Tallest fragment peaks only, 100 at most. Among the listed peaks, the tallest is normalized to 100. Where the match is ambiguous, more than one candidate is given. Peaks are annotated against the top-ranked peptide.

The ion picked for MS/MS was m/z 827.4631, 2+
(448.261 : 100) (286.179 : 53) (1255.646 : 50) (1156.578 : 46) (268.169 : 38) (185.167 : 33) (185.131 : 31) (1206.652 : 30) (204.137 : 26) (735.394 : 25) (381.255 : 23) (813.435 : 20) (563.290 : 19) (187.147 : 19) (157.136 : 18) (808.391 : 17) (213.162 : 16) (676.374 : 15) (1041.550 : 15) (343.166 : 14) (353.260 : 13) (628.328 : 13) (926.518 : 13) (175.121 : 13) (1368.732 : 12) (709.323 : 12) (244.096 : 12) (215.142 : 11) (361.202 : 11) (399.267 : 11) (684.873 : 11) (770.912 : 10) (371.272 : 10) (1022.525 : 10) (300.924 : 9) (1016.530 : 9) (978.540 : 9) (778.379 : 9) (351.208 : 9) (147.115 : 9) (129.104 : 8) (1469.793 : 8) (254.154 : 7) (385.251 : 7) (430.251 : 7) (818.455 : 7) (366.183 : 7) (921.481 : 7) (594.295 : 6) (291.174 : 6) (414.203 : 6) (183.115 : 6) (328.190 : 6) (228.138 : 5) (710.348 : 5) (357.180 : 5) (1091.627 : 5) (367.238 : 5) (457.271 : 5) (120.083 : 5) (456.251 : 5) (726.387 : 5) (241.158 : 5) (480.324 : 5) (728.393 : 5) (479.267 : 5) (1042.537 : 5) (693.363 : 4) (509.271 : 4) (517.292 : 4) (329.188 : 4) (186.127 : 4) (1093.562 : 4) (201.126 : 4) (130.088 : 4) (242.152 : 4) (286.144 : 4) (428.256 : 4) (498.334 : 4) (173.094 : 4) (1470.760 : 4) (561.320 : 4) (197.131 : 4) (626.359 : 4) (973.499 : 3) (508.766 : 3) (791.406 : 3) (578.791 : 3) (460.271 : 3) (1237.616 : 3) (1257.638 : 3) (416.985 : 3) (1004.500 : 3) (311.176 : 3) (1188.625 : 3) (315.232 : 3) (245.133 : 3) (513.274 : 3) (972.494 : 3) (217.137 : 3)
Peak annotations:
  147.115 y(1)+ +K
  204.137 y(2)+ +G
  351.208 y(3)+ +F
  448.261 y(4)+ +P
  563.290 y(5)+ +D
  676.374 y(6)+ +L
  813.435 y(7)+ +H
  926.518 y(8)+ +L
  1041.550 y(9)+ +D
  1156.578 y(10)+ +D
  578.791 y(10)++
  1255.646 y(11)+ +V
  628.328 y(11)++
  1368.732 y(12)+ +I
  684.873 y(12)++
  1469.793 y(13)+ +T
  735.394 y(13)++
  770.912 y(14)++ +A
  185.131 b(2)+ +LA
  286.179 b(3)+ +T
  399.267 b(4)+ +I
  498.334 b(5)+ +V
  728.393 b(7)+ +DD
  978.540 b(9)+ +LH
  1091.627 b(10)+ +L
  1206.652 b(11)+ +D
  129.104 y(1)-H2O+
  130.088 y(1)-NH3+
  186.127 y(2)-H2O+
  430.251 y(4)-H2O+
  726.387 y(13)-H2O++
  268.169 b(3)-H2O+
  381.255 b(4)-H2O+
  480.324 b(5)-H2O+
  157.136 a(2)+
  371.272 a(4)+
  818.455 precursor-H2O++
  173.094 internal-AT
  185.167 internal-IV-CO
  187.147 internal-TI-CO
  197.131 internal-TI-H2O
  213.162 internal-IV
  215.142 internal-TI
  217.137 internal-PF-CO
  245.133 internal-PF
  328.190 internal-IVD
  366.183 internal-DLH
  385.251 internal-ATIV
  479.267 internal-DLHL
  120.083 F immonium
Possible sequences: {"LATIVDDLHLDPFGK": 0.90}
PTMs: none | Elemental formula: C76H120N18O23 | Calculated monoisotopic mass: 1652.8774 Da | Mass error: +20.7 ppm | Explained intensity: 73% | Bonds covered: 14 of 14

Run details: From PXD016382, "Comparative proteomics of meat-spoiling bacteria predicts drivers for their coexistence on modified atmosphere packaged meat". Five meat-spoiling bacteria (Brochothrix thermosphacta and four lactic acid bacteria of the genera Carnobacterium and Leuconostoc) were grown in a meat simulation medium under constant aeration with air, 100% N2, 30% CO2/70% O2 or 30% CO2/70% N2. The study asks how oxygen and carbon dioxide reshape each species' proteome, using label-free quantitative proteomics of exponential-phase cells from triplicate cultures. Experimental condition: material: bacterial cells; medium: meat simulation medium; time: exponential growth phase. The digestion used trypsin. MS2 spectra: HCD, acquired on Q Exactive HF-X.